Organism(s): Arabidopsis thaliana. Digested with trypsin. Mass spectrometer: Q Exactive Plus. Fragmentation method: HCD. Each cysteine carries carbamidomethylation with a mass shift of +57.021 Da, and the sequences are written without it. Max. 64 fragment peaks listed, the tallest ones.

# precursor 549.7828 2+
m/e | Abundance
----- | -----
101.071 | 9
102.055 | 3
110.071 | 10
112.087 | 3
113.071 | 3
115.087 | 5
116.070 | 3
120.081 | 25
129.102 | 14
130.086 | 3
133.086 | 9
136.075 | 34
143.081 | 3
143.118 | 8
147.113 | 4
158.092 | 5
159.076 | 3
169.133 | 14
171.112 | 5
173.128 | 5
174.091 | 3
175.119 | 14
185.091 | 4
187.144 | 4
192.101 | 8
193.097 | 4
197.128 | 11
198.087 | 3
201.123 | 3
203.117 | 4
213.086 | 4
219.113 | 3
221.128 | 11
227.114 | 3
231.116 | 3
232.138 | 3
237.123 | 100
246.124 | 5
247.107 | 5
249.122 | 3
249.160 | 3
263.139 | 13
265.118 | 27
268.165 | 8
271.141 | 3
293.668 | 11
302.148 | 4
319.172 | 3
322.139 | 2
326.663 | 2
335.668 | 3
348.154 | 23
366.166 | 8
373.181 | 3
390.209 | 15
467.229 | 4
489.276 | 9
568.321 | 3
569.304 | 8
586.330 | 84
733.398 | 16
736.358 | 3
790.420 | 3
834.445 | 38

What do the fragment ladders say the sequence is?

The neutral mass of the precursor (m/z 549.7828, 2+) is 1097.551 Da.

y ladder (C-terminus first), start = water + proton (19.018):
y1 175.119: +156.101 = R
y2 232.138: +57.019 = G
y3 319.172: +87.034 = S
y4 390.209: +71.037 = A
y5 489.276: +99.067 = V
y6 586.330: +97.054 = P
y7 733.398: +147.068 = F
y8 834.445: +101.047 = T
Spacing between the final y ion and MH+: 264.11 = tentatively T + Y, order unknown

b ions in order from the N-terminus, measured from a proton (1.007):
b2 265.118: +264.111 = tentatively T + Y, order unknown
b3 366.166: +101.048 = T

Result: {264.111}TFPVASGR, incomplete where a mass is shown.

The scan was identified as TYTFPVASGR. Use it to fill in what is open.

264.111 = TY (calculated 264.111)
Calculated mass 1097.551 Da; observed 1097.551 Da.

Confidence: firm, 99%
Annotation:
mz,ion
175.119,y_1+
232.138,y_2+
319.172,y_3+
390.209,y_4+
489.276,y_5+
586.330,y_6+
293.668,y_6++
733.398,y_7+
834.445,y_8+
265.118,b_2+
366.166,b_3+
158.092,y_1-NH3+
302.148,y_3-NH3+
373.181,y_4-NH3+
568.321,y_6-H2O+
569.304,y_6-NH3+
247.107,b_2-H2O+
348.154,b_3-H2O+
237.123,a_2+
143.118,internal VA-CO
159.076,internal AS
169.133,internal PV-CO
171.112,internal VA
197.128,internal PV
221.128,internal TF-CO
249.122,internal TF
268.165,internal PVA
112.087,imm(R-NH3)
120.081,imm(F)
136.075,imm(Y)